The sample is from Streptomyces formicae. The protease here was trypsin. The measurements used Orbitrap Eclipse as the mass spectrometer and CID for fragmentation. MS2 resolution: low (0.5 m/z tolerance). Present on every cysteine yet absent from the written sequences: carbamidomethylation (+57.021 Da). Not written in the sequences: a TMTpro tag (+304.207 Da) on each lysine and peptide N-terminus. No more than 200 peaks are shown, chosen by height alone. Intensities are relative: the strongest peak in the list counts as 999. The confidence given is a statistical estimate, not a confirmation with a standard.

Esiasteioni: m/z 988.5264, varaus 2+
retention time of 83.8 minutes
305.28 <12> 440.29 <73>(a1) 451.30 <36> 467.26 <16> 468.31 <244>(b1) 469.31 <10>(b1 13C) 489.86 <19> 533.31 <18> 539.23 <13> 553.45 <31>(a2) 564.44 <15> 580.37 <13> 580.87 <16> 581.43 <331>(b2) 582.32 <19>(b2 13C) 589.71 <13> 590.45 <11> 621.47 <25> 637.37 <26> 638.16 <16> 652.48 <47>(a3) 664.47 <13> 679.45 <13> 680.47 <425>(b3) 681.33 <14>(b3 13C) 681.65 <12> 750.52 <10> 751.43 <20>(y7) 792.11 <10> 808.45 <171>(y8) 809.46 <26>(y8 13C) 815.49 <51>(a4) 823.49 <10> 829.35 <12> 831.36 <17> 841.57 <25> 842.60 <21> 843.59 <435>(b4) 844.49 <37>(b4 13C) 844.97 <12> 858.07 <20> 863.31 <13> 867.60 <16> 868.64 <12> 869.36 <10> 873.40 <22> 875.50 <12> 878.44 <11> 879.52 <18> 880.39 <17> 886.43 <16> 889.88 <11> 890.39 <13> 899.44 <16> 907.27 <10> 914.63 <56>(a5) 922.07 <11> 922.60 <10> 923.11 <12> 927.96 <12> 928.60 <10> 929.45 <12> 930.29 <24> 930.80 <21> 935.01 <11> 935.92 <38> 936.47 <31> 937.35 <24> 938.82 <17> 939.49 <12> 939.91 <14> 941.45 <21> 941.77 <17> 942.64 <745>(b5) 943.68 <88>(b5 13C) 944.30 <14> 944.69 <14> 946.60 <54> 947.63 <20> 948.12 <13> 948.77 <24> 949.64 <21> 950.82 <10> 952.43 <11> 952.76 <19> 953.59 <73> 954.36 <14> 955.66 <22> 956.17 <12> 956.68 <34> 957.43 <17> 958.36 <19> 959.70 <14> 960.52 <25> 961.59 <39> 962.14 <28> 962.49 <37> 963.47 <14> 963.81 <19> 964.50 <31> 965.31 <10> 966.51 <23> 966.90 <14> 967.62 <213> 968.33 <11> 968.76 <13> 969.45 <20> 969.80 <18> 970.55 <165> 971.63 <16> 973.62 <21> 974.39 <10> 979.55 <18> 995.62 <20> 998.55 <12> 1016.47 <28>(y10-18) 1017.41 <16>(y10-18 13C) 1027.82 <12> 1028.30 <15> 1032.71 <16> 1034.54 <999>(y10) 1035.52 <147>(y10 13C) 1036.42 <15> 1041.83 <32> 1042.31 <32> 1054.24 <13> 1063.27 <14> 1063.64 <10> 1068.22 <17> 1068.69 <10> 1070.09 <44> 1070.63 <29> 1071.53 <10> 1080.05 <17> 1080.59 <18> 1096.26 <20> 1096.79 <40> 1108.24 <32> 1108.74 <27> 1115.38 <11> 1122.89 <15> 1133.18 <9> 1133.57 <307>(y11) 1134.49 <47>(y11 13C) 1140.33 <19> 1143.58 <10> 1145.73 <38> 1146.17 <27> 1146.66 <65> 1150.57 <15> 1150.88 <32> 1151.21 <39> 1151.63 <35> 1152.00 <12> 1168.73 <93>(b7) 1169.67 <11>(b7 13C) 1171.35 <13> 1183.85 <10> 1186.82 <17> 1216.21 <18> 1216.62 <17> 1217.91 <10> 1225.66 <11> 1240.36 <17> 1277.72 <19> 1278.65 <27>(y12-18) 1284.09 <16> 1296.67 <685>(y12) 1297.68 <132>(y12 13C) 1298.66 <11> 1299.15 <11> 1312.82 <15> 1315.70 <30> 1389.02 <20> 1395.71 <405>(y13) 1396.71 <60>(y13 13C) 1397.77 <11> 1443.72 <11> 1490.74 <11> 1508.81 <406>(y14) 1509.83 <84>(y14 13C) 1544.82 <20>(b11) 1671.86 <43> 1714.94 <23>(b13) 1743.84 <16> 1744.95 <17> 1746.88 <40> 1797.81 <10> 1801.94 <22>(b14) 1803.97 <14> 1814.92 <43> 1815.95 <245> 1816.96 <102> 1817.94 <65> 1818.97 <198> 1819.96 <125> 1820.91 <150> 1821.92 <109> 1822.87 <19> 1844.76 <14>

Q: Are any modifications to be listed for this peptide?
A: No.

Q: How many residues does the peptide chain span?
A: 15 residues long.

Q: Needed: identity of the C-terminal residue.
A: R (arginine).

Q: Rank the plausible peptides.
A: YLVYVPEGSMTGISR - 0.99

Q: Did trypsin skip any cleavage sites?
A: No site was missed.

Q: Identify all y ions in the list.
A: y7, y8, y10, y11, y12, y13 and y14.

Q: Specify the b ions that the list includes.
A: b1, b2, b3, b4, b5, b7, b11, b13 and b14.

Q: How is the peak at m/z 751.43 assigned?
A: For m/z 751.43, the assignment is y7: the last 7 residues (SMTGISR), charge 1+.